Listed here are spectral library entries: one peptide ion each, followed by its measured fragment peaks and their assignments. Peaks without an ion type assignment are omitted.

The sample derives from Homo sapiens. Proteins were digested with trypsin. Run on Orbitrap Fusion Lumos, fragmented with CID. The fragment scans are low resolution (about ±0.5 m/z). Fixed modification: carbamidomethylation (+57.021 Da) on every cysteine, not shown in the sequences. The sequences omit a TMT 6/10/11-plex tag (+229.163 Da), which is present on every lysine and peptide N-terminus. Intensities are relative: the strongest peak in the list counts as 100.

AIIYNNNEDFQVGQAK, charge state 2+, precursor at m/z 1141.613
376.28 30 y(1)
386.32 8 a(2)
414.23 56 b(2)
415.26 13 b(2) isotope
447.29 24 y(2)
527.35 73 b(3)
528.35 23 b(3) isotope
575.43 9 y(3)
614.36 6 y(4)-H2O
615.33 7 y(4)-NH3
632.33 89 y(4)
633.35 29 y(4) isotope
662.45 7 a(4)
690.35 41 b(4)
691.30 21 b(4) isotope
731.47 44 y(5)
732.42 21 y(5) isotope
804.45 32 b(5)
842.46 12 y(6)-NH3
843.48 5 y(6)-NH3 isotope
859.51 23 y(6)
860.47 12 y(6) isotope
918.47 20 b(6)
1006.64 100 y(7)
1032.57 14 b(7)
1121.56 21 y(8)
1161.60 11 b(8)
1233.65 7 y(9)-NH3
1250.62 10 y(9)
1259.63 13 b(9)-NH3
1276.62 58 b(9)
1364.63 12 y(10)
1406.70 6 b(10)-NH3
1423.74 18 b(10)
1461.67 10 y(11)-NH3
1478.74 18 y(11)
1534.72 7 b(11)-NH3
1535.72 8 b(11)-NH3 isotope
1551.74 20 b(11)
1575.87 7 y(12)-NH3
1592.76 25 y(12)
1633.85 6 b(12)-NH3
1650.77 24 b(12)
1738.86 8 y(13)-NH3
1755.83 24 y(13)
1835.89 8 b(14)
1851.82 6 y(14)-NH3
1868.86 6 y(14)
1906.90 6 b(15)
ID confidence: firm, 99%

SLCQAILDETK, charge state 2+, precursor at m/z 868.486
317.23 9 b(1)
376.27 18 y(1)
402.29 6 a(2)
430.29 11 b(2)
477.37 26 y(2)
562.36 7 a(3)
590.34 13 b(3)
606.41 75 y(3)
607.34 11 y(3) isotope
690.39 8 a(4)
703.45 20 y(4)-H2O
718.56 34 b(4)
721.37 34 y(4)
789.46 51 b(5)
790.59 11 b(5) isotope
834.48 55 y(5)
835.60 7 y(5) isotope
859.67 31 precursor-H2O++
902.71 45 b(6)
930.53 5 y(6)-NH3
947.71 28 y(6)
1015.73 28 b(7)
1018.77 29 y(7)
1130.86 100 b(8)
1146.88 12 y(8)
1259.87 26 b(9)
1306.78 21 y(9)
1360.69 9 b(10)
1419.82 9 y(10)
ID confidence: firm, 99%

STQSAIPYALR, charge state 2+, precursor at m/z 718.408
271.16 2 y(2)-NH3
288.23 1 y(2)
289.24 4 a(1)
317.22 9 b(1)
342.20 3 y(3)-NH3
359.17 2 y(3)
390.27 3 a(2)
400.23 2 b(2)-H2O
418.23 7 b(2)
518.30 4 a(3)
522.32 2 y(4)
528.34 3 b(3)-H2O
546.28 10 b(3)
602.29 18 y(5)-NH3
603.35 4 y(5)-NH3 isotope
605.33 3 a(4)
615.32 3 b(4)-H2O
619.33 45 y(5)
620.51 4 y(5) isotope
633.37 11 b(4)
634.38 3 b(4) isotope
676.41 6 a(5)
686.38 9 b(5)-H2O
704.34 46 b(5)
705.47 6 b(5) isotope
709.61 43 precursor-H2O++
732.43 8 y(6)
799.38 4 b(6)-H2O
803.49 11 y(7)
804.55 2 y(7) isotope
817.60 100 b(6)
890.53 22 y(8)
1018.74 14 y(9)
1119.63 18 y(10)
1243.64 2 b(10)-H2O
1261.71 14 b(10)
1262.62 4 b(10) isotope
ID confidence: firm, 99%